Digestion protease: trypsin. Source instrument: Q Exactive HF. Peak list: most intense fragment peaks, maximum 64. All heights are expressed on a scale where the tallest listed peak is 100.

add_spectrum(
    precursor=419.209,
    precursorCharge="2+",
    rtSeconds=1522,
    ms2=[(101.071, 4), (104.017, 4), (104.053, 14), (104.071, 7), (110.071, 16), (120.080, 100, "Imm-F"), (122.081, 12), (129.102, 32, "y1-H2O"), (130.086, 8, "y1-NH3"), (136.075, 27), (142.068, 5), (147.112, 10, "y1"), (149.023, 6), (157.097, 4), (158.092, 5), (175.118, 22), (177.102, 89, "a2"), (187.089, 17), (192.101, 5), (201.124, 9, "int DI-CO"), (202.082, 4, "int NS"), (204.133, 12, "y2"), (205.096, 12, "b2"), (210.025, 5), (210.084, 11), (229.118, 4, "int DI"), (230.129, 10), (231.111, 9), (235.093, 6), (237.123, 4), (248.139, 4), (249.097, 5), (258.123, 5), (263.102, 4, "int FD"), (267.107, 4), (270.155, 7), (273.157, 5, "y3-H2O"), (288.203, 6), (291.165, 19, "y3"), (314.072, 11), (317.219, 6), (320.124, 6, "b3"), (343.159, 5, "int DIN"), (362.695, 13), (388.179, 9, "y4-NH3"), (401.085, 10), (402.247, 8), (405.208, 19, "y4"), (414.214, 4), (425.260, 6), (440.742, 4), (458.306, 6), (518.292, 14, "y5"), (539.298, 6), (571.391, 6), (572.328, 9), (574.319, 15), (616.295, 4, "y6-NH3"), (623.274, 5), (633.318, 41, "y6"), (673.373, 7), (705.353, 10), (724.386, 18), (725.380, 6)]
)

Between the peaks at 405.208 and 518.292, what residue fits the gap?
Spacing 113.084 -> leucine or isoleucine (L/I), residue mass 113.084.

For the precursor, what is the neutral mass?
The calculation (m/z − 1.00728) × 2 returns 836.403 Da.

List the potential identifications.
#1 GFDINSGK, 99%